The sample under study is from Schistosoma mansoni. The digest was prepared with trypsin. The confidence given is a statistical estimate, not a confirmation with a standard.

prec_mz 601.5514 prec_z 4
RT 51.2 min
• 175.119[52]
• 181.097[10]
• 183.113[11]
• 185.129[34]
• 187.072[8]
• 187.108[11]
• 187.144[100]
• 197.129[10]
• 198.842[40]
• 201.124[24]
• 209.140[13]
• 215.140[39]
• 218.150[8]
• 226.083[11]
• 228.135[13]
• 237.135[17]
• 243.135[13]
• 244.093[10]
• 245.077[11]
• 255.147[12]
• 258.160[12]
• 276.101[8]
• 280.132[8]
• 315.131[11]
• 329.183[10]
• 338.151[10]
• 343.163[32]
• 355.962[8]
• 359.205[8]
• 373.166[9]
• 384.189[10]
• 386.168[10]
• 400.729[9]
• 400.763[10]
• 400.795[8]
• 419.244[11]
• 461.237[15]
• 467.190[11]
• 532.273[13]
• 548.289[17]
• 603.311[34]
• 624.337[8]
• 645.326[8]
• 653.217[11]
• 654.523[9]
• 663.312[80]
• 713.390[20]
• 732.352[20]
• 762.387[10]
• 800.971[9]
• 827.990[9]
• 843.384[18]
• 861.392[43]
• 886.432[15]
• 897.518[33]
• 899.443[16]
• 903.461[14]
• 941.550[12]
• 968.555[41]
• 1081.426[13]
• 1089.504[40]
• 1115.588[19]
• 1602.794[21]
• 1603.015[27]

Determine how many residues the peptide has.
22 residues in total.

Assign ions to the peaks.
ion	m/z
y2	218.150
y4	461.237
y5	532.273
y6	603.311
y7	732.352
y8	861.392
y10	1089.504
b6	713.390
b8	897.518
b9	968.555
b10	1115.588
y2-NH3	201.124
y3-H2O	329.183
y8-H2O	843.384
int. QAD	315.131
int. EAAN	386.168

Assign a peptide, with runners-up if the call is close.
RKLEADLAAM[Oxidation]QADLEEAANEAK, almost certain, 99%

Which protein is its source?
Paramyosin (A0A3Q0KIP4), residues 1714 to 1735; the same sequence is also encoded elsewhere (other genes: 2).

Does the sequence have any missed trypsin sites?
Number missed: 2, directly after R1 and K2.

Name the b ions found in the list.
b6, b8, b9 and b10.